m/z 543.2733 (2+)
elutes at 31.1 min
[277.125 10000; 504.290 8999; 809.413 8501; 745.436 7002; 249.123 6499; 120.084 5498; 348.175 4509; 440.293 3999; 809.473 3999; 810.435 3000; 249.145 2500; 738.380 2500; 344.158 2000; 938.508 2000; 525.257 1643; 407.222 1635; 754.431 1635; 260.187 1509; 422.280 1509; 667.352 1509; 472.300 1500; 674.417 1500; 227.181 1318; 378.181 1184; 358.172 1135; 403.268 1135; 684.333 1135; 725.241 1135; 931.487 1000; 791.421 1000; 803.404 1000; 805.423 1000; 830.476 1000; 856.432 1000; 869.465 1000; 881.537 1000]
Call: FEAAYPM(+15.99)IK (0.99)
PTMs: oxidation on M7; Elemental formula: C51H76N10O14S; Calculated monoisotopic mass: 1084.5263 Da; Error: +5.3 ppm; Matched intensity: 49%; Cleavages seen: 6 of 8; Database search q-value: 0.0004; Protein: Transmembrane protein 214-B (Zm00014a_002599, A0A3L6FJC1); Location: 399-407; Taxon: Zea mays; Observed mass: 1084.532 Da; Stretches of unproven order: F1-E2, I8-K9
Marked peaks:
y_2+ 260.187
y_3+ 407.222
y_4+ 504.290
y_5+ 667.352
y_6+ 738.380
y_7+ 809.413
b_2+ 277.125
a_1+ 120.084
a_2+ 249.123
PM(+15.99)I internal 358.172

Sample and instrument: Organisms in this study: Arabidopsis thaliana and Zea mays. The study compares the proteomes of ER and Golgi membranes isolated by flotation centrifugation from etiolated maize coleoptiles and young Arabidopsis leaves, focusing on cell wall synthesis enzymes. Maize Golgi membranes were further separated by free-flow electrophoresis into fractions to examine how the proteins are distributed across them. Proteolysis was carried out with trypsin. What were the spectra measured on? TripleTOF 5600.